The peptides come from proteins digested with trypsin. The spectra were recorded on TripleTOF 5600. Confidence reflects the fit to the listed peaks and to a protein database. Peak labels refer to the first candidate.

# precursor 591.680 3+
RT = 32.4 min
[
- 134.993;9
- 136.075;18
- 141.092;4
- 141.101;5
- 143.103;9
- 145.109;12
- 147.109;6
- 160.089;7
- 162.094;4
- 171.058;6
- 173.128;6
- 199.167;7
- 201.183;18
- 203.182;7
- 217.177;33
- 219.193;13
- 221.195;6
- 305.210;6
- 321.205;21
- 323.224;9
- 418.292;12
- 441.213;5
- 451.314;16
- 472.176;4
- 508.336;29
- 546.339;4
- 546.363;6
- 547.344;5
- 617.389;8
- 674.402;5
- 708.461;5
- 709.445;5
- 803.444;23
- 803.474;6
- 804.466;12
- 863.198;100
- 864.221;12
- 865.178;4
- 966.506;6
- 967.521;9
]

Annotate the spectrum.
y1 (451.31), y2 (508.34), y4 (708.46), b1 (418.29), b2 (546.36), b3 (617.39), b4 (674.40), b5 (803.44), b6 (966.51), Imm-Y (136.08), intact tag (305.21)

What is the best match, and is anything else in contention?
  (+304.21)-LQAGEYVSLGK(+304.21) [high]

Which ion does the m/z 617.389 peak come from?
Ion: b3. m/z: 617.389. Corresponds to the first 3 residues (LQA), charge 1+.

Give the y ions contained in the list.
y1, y2 and y4.

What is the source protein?
Fatty acid CoA ligase Acsl3 (Acsl3, Q9CZW4), residues 586 to 596 (other genes whose proteins hold it: 1).